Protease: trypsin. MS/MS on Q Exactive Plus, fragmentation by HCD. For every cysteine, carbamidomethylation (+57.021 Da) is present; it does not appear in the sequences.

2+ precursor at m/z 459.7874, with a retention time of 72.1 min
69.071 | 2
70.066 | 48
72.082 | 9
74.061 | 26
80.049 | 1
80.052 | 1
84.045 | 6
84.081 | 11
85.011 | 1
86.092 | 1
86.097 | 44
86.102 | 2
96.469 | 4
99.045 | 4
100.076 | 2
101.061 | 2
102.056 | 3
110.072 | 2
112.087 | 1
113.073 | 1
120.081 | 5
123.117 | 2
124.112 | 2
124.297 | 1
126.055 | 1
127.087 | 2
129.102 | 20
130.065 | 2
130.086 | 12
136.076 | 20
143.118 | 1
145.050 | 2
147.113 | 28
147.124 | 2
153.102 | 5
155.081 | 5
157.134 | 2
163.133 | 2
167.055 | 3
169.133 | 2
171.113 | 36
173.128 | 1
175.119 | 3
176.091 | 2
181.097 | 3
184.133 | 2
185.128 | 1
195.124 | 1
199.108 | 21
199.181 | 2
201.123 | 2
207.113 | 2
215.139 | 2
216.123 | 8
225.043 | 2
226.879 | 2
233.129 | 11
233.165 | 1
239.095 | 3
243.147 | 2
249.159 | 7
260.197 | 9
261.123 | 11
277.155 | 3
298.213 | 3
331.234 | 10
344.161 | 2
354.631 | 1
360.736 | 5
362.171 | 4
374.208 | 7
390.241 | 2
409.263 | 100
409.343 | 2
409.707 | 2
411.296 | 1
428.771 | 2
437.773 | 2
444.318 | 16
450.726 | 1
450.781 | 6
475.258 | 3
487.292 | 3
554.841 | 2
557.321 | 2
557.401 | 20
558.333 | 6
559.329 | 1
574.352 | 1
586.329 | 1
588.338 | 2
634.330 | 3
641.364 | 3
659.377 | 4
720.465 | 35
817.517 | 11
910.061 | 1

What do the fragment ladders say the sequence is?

The precursor sits at m/z 459.7874 with charge 2+, so the neutral mass is 917.560 Da.

y series | from C-terminus | start H2O + H+ (19.018):
y1 147.113: +128.095 = K
y2 260.197: +113.084 = L/I
y3 331.234: +71.037 = A
y4 444.318: +113.084 = L/I
y5 557.401: +113.083 = L/I
y6 720.465: +163.064 = Y
y7 817.517: +97.052 = P
From the end of the y ladder to the whole peptide (MH+): 101.05 = T

b ladder, starting at 1.007 for a proton, read from the N-terminus:
b2 199.108: +198.101 = a gap, perhaps P + T
b3 362.171: +163.063 = Y
b4 475.258: +113.087 = L/I
b5 588.338: +113.080 = L/I
b6 659.377: +71.039 = A
How far from the last b ion to MH+ minus water? 241.18 = a gap, perhaps K + L/I

Match: TPYIIAIK, calculated mass 917.559 Da. Note that the steps do not separate L from I.

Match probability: 99%
Fragment ions: y7^2 409.263; immonium P 70.066; immonium L/I 86.097; a2 171.113; y6 720.465; y1 147.113; a1 74.061; b2 199.108; y1-18 129.102; y5 557.401; immonium Y 136.076; y4 444.318; y1-17 130.086; internal PY 261.123; internal PY-28 233.129; immonium K-17 84.081; y7 817.517; y3 331.234; y2 260.197; internal YI-28 249.159; internal PYI 374.208; p-18^2 450.781; internal PYIIA 558.333; y6^2 360.736; b3 362.171; b6 659.377; b2-18 181.097; b6-18 641.364; b4 475.258; internal IIA 298.213; internal YI 277.155; internal PYII 487.292; internal YII 390.241; internal IA-28 157.134; b5 588.338; b3-18 344.161; internal IA 185.128; internal IIAI 411.296